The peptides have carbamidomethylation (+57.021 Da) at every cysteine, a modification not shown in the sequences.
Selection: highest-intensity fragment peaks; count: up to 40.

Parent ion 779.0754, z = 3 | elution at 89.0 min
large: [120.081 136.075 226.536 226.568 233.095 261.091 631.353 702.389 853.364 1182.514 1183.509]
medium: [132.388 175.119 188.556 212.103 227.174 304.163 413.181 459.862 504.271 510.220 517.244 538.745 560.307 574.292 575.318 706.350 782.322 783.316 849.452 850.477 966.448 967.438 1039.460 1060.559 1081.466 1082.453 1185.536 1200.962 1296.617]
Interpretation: LGIVNSIFDTQSPNFAATANVR [highly likely]
Chemical formula: C103H163N29O33 | Calculated monoisotopic mass: 2334.1968 Da | Precursor error: +3.2 ppm | Share of listed intensity explained: 21% | Protein match: Transcription elongation factor SPT5 (FOMPIDRAFT_1035595, S8EE70) | Neutral mass: 2334.204 Da | Order not fixed by the main ion series: L1-T10, S12-N14, T18-V21
Assigned peaks:
* 175.12 = y1
* 560.31 = y5
* 631.35 = y6
* 702.39 = y7
* 849.45 = y8
* 574.29 = y11²⁺
* 1060.56 = b10
* 120.08 = F immonium

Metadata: Material from Fomitopsis pinicola was analysed. Enzyme: trypsin. Instrument for these spectra: Orbitrap Exploris 480.